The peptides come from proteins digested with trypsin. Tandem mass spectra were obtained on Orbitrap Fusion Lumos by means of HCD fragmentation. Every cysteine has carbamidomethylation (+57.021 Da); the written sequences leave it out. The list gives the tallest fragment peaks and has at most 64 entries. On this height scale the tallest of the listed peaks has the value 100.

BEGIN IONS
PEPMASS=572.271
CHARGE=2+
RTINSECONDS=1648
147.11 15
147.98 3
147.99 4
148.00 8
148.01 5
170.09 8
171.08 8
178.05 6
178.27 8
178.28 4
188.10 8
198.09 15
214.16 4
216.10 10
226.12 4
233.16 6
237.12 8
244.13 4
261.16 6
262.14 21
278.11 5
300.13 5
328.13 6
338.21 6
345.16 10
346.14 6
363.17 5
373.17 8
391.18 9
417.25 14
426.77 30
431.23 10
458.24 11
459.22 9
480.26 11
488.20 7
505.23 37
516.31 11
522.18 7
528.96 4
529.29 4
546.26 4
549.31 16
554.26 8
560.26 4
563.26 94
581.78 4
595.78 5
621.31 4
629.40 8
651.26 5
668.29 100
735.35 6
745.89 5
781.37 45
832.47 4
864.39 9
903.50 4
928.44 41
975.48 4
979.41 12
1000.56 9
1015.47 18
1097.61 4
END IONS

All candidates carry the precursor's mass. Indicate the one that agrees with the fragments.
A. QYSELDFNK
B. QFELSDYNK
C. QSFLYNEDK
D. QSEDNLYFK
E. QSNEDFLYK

C - QSFLYNEDK. Ion matches (b and y): 3 for A, 3 for B, 10 for C, 4 for D and 4 for E.

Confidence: very strong
Explained peaks:
- 147.11: y1
- 188.10: a2
- 198.09: b2-H2O
- 216.10: b2
- 244.13: y2-H2O
- 262.14: y2
- 278.11: int(YN)
- 345.16: b3-H2O
- 346.14: b3-NH3
- 363.17: b3
- 373.17: y3-H2O
- 391.18: y3
- 458.24: b4-H2O
- 459.22: b4-NH3
- 488.20: y4-NH3
- 505.23: y4
- 522.18: int(YNED)
- 563.26: p-H2O^2
- 621.31: b5-H2O
- 651.26: y5-NH3
- 668.29: y5
- 735.35: b6-H2O
- 781.37: y6
- 864.39: b7-H2O
- 928.44: y7
- 979.41: b8-H2O
- 1015.47: y8